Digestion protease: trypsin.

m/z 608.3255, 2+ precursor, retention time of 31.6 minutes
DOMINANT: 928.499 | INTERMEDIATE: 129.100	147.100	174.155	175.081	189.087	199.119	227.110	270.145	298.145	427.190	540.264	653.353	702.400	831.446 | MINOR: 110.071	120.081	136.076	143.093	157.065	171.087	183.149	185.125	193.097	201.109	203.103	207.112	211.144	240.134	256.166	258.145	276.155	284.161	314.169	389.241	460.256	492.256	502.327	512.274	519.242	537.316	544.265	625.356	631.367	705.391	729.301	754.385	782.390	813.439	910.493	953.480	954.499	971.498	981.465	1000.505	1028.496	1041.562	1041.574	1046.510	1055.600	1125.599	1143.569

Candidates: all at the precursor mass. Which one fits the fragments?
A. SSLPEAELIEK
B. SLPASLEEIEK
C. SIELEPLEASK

A. Compare the matched b and y ions: 8 for A, 2 for B and 0 for C.

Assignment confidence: confident
Peak labels: 183.149 (internal LP-CO); 211.144 (internal LP); 258.145 (y2-H2O); 270.145 (b3-H2O); 276.155 (y2); 314.169 (internal AEL); 389.241 (y3); 502.327 (y4); 540.264 (internal PEAEL); 631.367 (y5); 653.353 (internal PEAELI); 702.400 (y6); 813.439 (y7-H2O); 831.446 (y7); 910.493 (y8-H2O); 928.499 (y8); 1041.574 (y9)